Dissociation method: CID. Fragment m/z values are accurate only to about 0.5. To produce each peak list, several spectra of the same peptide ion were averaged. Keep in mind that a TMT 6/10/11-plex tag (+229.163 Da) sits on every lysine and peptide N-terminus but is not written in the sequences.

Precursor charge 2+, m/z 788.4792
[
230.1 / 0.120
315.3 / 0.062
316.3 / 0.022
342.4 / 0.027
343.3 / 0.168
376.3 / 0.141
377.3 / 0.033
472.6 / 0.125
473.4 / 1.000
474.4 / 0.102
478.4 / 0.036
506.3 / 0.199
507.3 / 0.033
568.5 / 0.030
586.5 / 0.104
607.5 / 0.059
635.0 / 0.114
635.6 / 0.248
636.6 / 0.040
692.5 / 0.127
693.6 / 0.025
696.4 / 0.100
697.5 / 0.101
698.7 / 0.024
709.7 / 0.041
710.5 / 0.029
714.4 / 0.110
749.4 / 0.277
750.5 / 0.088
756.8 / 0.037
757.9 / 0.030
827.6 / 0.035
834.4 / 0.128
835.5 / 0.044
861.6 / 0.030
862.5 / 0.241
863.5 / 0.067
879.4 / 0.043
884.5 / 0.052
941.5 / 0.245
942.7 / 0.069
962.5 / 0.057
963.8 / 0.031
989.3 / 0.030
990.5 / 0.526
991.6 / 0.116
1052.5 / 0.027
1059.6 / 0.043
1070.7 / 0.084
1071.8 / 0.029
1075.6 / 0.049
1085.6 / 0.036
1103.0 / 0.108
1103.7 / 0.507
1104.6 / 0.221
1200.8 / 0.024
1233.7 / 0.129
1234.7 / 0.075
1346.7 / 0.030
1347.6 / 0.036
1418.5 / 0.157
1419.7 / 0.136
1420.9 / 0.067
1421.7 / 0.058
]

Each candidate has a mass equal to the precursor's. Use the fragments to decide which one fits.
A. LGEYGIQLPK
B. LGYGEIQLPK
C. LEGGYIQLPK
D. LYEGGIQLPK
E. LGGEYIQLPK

Answer: D
How many b and y ions does each candidate match? 14 for A, 14 for B, 14 for C, 18 for D and 12 for E.

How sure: 0.99
Identified fragments: 315.3 -> a1+, 343.3 -> b1+, 376.3 -> y1+, 377.3 -> y1+ isotope, 473.4 -> y2+, 474.4 -> y2+ isotope, 478.4 -> a2+, 506.3 -> b2+, 507.3 -> b2+ isotope, 568.5 -> y3-H2O+, 586.5 -> y3+, 607.5 -> a3+, 635.6 -> b3+, 636.6 -> b3+ isotope, 692.5 -> b4+, 693.6 -> b4+ isotope, 696.4 -> y4-H2O+, 697.5 -> y4-NH3+, 698.7 -> y4-NH3+ isotope, 714.4 -> y4+, 749.4 -> b5+, 750.5 -> b5+ isotope, 827.6 -> y5+, 862.5 -> b6+, 863.5 -> b6+ isotope, 884.5 -> y6+, 941.5 -> y7+, 942.7 -> y7+ isotope, 962.5 -> a7+, 990.5 -> b7+, 991.6 -> b7+ isotope, 1052.5 -> y8-H2O+, 1070.7 -> y8+, 1071.8 -> y8+ isotope, 1075.6 -> a8+, 1085.6 -> b8-H2O+, 1103.7 -> b8+, 1104.6 -> b8+ isotope, 1200.8 -> b9+, 1233.7 -> y9+, 1234.7 -> y9+ isotope